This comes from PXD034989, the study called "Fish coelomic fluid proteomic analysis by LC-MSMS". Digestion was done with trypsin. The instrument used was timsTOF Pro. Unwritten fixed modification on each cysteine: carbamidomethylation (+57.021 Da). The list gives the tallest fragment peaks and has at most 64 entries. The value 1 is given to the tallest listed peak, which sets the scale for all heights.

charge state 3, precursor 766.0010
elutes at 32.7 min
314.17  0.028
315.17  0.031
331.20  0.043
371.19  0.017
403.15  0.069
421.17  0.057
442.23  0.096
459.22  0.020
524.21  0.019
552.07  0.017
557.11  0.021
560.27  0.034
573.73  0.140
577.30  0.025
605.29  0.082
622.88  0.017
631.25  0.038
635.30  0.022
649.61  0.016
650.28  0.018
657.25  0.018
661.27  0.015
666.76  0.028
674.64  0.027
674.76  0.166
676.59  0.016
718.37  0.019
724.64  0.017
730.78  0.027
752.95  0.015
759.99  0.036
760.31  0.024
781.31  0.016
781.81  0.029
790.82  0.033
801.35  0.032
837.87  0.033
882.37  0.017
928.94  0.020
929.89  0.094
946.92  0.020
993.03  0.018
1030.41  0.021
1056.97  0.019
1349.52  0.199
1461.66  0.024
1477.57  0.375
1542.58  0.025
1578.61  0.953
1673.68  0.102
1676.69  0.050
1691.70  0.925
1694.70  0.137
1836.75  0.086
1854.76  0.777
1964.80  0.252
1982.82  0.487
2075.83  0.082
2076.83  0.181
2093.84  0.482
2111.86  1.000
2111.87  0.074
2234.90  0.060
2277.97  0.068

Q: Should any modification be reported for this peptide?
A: Modifications to report: none.

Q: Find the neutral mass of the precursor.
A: 2294.981 Da, i.e. (m/z − 1.00728) × 3.

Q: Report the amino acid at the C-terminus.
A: Arginine (R).

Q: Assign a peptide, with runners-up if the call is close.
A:
1. AIEQYLTESDTCHCRPCR, 0.99

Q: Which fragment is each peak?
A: b3 at 314.17, int. IEQ at 371.19, int. EQY at 421.17, b4 at 442.23, y8++ at 573.73, a5 at 577.30, b5 at 605.29, y9++ at 631.25, y10++ at 674.76, b6 at 718.37, y11-NH3++ at 730.78, p-H2O+++ at 759.99, y12-NH3++ at 781.31, y12-NH3++ isotope at 781.81, y11 at 1477.57, y12 at 1578.61, y13-H2O at 1673.68, y13 at 1691.70, y14-H2O at 1836.75, y14 at 1854.76, y15-H2O at 1964.80, y15 at 1982.82, y16-H2O at 2093.84, y16 at 2111.87

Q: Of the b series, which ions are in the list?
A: b3, b4, b5 and b6.

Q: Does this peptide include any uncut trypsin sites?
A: Zero.

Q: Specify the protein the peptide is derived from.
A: Complement component C7 (c7a, A0A8C9X028, Sander lucioperca), residues 439 to 456.